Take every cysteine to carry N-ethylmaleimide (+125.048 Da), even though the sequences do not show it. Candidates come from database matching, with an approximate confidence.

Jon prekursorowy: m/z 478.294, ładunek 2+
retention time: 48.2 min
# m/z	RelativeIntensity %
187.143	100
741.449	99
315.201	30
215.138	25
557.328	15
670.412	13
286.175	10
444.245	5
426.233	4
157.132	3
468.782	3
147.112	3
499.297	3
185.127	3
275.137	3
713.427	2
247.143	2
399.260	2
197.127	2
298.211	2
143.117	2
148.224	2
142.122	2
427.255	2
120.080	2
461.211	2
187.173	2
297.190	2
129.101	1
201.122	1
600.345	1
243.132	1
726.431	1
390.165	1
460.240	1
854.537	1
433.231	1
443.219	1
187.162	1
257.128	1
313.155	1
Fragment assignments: y1+ 147.112, y3+ 315.201, y4+ 444.245, y5+ 557.328, y6+ 670.412, y7+ 741.449, y8+ 854.537, b2+ 215.138, b3+ 286.175, b4+ 399.260, y1-H2O+ 129.101, y2-NH3+ 201.122, y3-H2O+ 297.190, y4-H2O+ 426.233, b2-H2O+ 197.127, a2+ 187.143, internal IA-CO 157.132, internal IA 185.127, internal IE 243.132, internal IAI 298.211, internal AIIE 427.255
Possible peptides: {"TIAIIEPAK": "very strong"}
Modified residues: none | Chemical formula: C44H78N10O13 | Theoretical neutral mass: 954.5750 Da | Cleavages seen: 7 of 8 | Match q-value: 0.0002 | Order not fixed by the main ion series: P7-A8

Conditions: Organisms in this study: Yarrowia lipolytica and Rhodotorula toruloides. Conditions of this sample: strain: IFO0880; material: cells; method: label-free data-dependent acquisition, Orbitrap Fusion Lumos. The proteins had been digested by trypsin. Fragmentation | HCD.